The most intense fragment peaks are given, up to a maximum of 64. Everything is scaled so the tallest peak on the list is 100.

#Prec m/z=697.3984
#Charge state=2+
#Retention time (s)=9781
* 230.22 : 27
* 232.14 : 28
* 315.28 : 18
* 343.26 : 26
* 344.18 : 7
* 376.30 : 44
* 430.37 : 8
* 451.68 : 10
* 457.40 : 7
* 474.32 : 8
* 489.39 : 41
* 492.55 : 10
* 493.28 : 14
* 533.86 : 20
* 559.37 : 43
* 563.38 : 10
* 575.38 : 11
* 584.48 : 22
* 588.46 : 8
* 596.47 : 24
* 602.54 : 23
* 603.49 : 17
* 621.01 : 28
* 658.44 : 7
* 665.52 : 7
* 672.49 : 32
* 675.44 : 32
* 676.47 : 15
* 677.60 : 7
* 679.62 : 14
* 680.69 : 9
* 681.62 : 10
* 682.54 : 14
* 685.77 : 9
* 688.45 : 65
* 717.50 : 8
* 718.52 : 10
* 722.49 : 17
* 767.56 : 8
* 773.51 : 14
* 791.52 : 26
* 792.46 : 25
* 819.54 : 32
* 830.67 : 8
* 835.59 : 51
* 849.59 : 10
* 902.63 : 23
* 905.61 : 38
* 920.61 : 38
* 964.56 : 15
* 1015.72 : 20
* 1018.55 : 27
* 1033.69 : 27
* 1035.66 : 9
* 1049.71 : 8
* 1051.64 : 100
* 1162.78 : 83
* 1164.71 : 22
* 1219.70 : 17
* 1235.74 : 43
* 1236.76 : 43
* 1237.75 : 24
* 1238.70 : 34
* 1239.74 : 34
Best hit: [+229.1629]-ISELFTLEGR, secure, 99%
Calculated monoisotopic mass: 1392.7816 Da; Explained intensity: 47%; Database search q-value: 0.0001; Source protein: DNA polymerase epsilon catalytic subunit A (POLE, Q07864); Residues: 1183-1192; Observed mass: 1392.782 Da
Annotation: [(232.14, "y2"), (474.32, "y4"), (575.38, "y5"), (722.49, "y6"), (835.59, "y7"), (964.56, "y8"), (1051.64, "y9"), (430.37, "b2"), (559.37, "b3"), (672.49, "b4"), (819.54, "b5"), (920.61, "b6"), (1033.69, "b7"), (1162.78, "b8"), (1219.70, "b9"), (457.40, "y4-NH3"), (902.63, "b6-H2O"), (1015.72, "b7-H2O"), (315.28, "a1"), (791.52, "a5"), (343.26, "b1 or y3-H2O"), (688.45, "precursor-H2O 2+")]

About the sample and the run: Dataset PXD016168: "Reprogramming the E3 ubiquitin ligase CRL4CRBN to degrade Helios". Derived from Homo sapiens. Sample details: run type: fraction series; strain: Jurkat; material: cells; health: T-cell acute lymphoblastic leukemia cell line; time: 4 hours; tmt channels: vehicle (DMSO) x3, ALV1 1 µM, ALV2 1 µM; fraction: 11. The peptides result from digestion with trypsin. The instrument was Orbitrap Fusion Lumos, and the fragmentation method was CID. Expect fragment mass errors of up to 0.5 m/z.